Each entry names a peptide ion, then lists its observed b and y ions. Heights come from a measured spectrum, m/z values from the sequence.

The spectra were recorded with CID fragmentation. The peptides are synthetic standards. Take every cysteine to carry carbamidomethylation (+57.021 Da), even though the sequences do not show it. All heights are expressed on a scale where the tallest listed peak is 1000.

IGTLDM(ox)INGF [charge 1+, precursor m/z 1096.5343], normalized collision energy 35
```
385.24:11 "b(4)"
450.23:53 "y(4)"
500.27:153 "b(5)"
597.27:363 "y(5)"
647.31:426 "b(6)"
712.30:244 "y(6)"
760.39:910 "b(7)"
825.38:180 "y(7)"
874.43:757 "b(8)"
926.43:319 "y(8)"
931.46:1000 "b(9)"
983.45:169 "y(9)"
```

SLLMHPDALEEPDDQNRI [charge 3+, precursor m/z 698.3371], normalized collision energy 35
```
201.12:7 "b(2)"
288.20:15 "y(2)"
314.21:15 "b(3)"
323.17:4 "y(5)^2"
340.18:9 "b(6)^2"
402.25:48 "y(3)"
429.21:1000 "y(7)^2"
433.22:5 "b(8)^2"
445.25:10 "b(4)"
489.76:60 "b(9)^2"
493.73:107 "y(8)^2"
530.30:51 "y(4)"
554.28:215 "b(10)^2"
558.25:85 "y(9)^2"
582.31:59 "b(5)"
614.79:42 "y(10)^2"
618.80:419 "b(11)^2"
645.33:90 "y(5)"
650.31:66 "y(11)^2"
667.33:181 "b(12)^2"
679.36:71 "b(6)"
724.84:35 "b(13)^2"
756.35:37 "y(13)^2"
760.36:96 "y(6)"
782.35:55 "b(14)^2"
794.39:18 "b(7)"
824.88:15 "y(14)^2"
846.38:47 "b(15)^2"
857.41:707 "y(7)"
865.42:66 "b(8)"
890.40:38 "y(15)^2"
903.40:43 "b(16)^2"
946.94:217 "y(16)^2"
978.51:134 "b(9)"
981.45:185 "b(17)^2"
986.45:91 "y(8)"
1003.49:5 "y(17)^2"
1107.55:155 "b(10)"
1115.50:23 "y(9)"
1228.58:4 "y(10)"
1236.59:322 "b(11)"
1299.62:4 "y(11)"
```

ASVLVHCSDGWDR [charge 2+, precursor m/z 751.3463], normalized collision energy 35
```
258.14:54 "b(3)"
290.15:31 "y(2)"
304.18:5 "b(6)^2"
371.23:121 "b(4)"
427.71:6 "b(8)^2"
448.17:4 "y(7)^2"
470.30:41 "b(5)"
476.23:25 "y(3)"
485.23:8 "b(9)^2"
516.70:298 "y(8)^2"
533.25:440 "y(4)"
566.24:131 "y(9)^2"
607.36:159 "b(6)"
622.78:157 "y(10)^2"
648.27:67 "y(5)"
672.31:139 "y(11)^2"
715.83:74 "y(12)^2"
735.31:209 "y(6)"
767.39:59 "b(7)"
854.42:26 "b(8)"
895.34:491 "y(7)"
969.45:250 "b(9)"
1032.40:1000 "y(8)"
1131.46:323 "y(9)"
1212.55:39 "b(11)"
1244.55:56 "y(10)"
1327.57:94 "b(12)"
1343.62:10 "y(11)"
```

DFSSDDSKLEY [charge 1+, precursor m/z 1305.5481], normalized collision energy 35
```
424.21:6 "y(3)"
437.17:9 "b(4)"
552.19:103 "b(5)"
552.30:103 "y(4)"
639.33:164 "y(5)"
667.22:61 "b(6)"
754.25:250 "b(7)"
754.36:250 "y(6)"
869.39:29 "y(7)"
882.35:138 "b(8)"
956.42:56 "y(8)"
995.43:729 "b(9)"
1043.45:91 "y(9)"
1124.47:1000 "b(10)"
1190.52:336 "y(10)"
```

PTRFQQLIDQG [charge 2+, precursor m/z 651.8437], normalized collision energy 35
```
199.11:6 "b(2)"
204.10:54 "y(2)"
315.67:3 "b(5)^2"
319.12:241 "y(3)"
355.21:61 "b(3)"
379.70:13 "b(6)^2"
432.21:94 "y(4)"
436.24:125 "b(7)^2"
492.78:138 "b(8)^2"
502.28:45 "b(4)"
545.29:105 "y(5)"
550.30:687 "b(9)^2"
552.79:13 "y(9)^2"
603.32:11 "y(10)^2"
614.33:686 "b(10)^2"
630.34:191 "b(5)"
673.35:65 "y(6)"
758.39:200 "b(6)"
801.41:15 "y(7)"
871.48:346 "b(7)"
948.48:31 "y(8)"
984.56:1000 "b(8)"
1099.59:399 "b(9)"
1104.58:13 "y(9)"
1205.63:8 "y(10)"
1227.65:1 "b(10)"
```

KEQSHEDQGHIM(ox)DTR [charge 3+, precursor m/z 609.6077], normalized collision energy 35
```
193.61:3 "b(3)^2"
196.10:3 "y(3)^2"
258.14:7 "b(2)"
276.17:354 "y(2)"
370.17:5 "b(6)^2"
391.19:3 "y(3)"
394.69:7 "y(6)^2"
423.20:12 "y(7)^2"
427.69:5 "b(7)^2"
487.23:64 "y(8)^2"
491.71:2 "b(8)^2"
520.23:7 "b(9)^2"
538.23:14 "y(4)"
544.74:24 "y(9)^2"
588.76:468 "b(10)^2"
610.29:1 "b(5)"
645.30:34 "b(11)^2"
651.31:33 "y(5)"
677.79:18 "y(11)^2"
718.81:21 "b(12)^2"
721.31:6 "y(12)^2"
739.34:28 "b(6)"
776.33:1000 "b(13)^2"
788.37:6 "y(6)"
826.85:5 "b(14)^2"
845.39:12 "y(7)"
849.86:40 "y(14)^2"
854.36:92 "b(7)"
973.45:8 "y(8)"
982.42:14 "b(8)"
1088.48:2 "y(9)"
1176.50:3 "b(10)"
1217.52:4 "y(10)"
```

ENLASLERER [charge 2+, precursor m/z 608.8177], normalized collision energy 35
```
175.12:58 "y(1)"
244.09:94 "b(2)"
304.16:107 "y(2)"
351.70:12 "y(5)^2"
357.18:86 "b(3)"
395.21:65 "y(6)^2"
428.21:20 "b(4)"
430.73:98 "y(7)^2"
457.24:3 "b(8)^2"
460.26:327 "y(3)"
487.27:146 "y(8)^2"
515.25:18 "b(5)"
544.30:1000 "y(9)^2"
589.31:54 "y(4)"
628.33:23 "b(6)"
702.39:47 "y(5)"
757.37:34 "b(7)"
789.42:114 "y(6)"
860.46:70 "y(7)"
913.47:110 "b(8)"
973.54:14 "y(8)"
1042.52:412 "b(9)"
```

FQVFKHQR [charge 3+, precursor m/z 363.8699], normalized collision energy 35
```
152.09:1 "y(2)^2"
175.12:14 "y(1)"
220.62:87 "y(3)^2"
276.13:227 "b(2)"
284.67:39 "y(4)^2"
303.18:36 "y(2)"
325.69:8 "b(5)^2"
358.20:7 "y(5)^2"
375.20:31 "b(3)"
394.22:3 "b(6)^2"
407.74:1000 "y(6)^2"
440.24:145 "y(3)"
458.25:6 "b(7)^2"
471.77:97 "y(7)^2"
522.27:9 "b(4)"
568.33:25 "y(4)"
650.37:3 "b(5)"
715.40:5 "y(5)"
787.42:1 "b(6)"
915.48:1 "b(7)"
```

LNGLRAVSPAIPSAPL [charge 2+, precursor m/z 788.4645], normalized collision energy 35
```
228.13:1 "b(2)"
229.15:55 "y(2)"
285.16:2 "b(3)"
300.19:39 "y(3)"
387.22:2 "y(4)"
398.24:4 "b(4)"
406.24:1 "b(8)^2"
484.28:531 "y(5)"
490.29:9 "b(10)^2"
546.83:33 "b(11)^2"
554.34:9 "b(5)"
595.36:7 "b(12)^2"
597.36:18 "y(6)"
625.38:21 "b(6)"
638.87:7 "b(13)^2"
646.39:11 "y(13)^2"
668.40:17 "y(7)"
674.39:198 "b(14)^2"
722.92:290 "b(15)^2"
724.45:109 "b(7)"
731.92:77 "y(15)^2"
765.45:104 "y(8)"
811.48:79 "b(8)"
852.48:58 "y(9)"
951.55:14 "y(10)"
979.57:25 "b(10)"
1022.59:7 "y(11)"
1092.65:1000 "b(11)"
1178.69:13 "y(12)"
1189.71:12 "b(12)"
1276.74:11 "b(13)"
1291.77:4 "y(13)"
1347.77:178 "b(14)"
1348.79:71 "y(14)"
1444.83:5 "b(15)"
1462.84:1 "y(15)"
```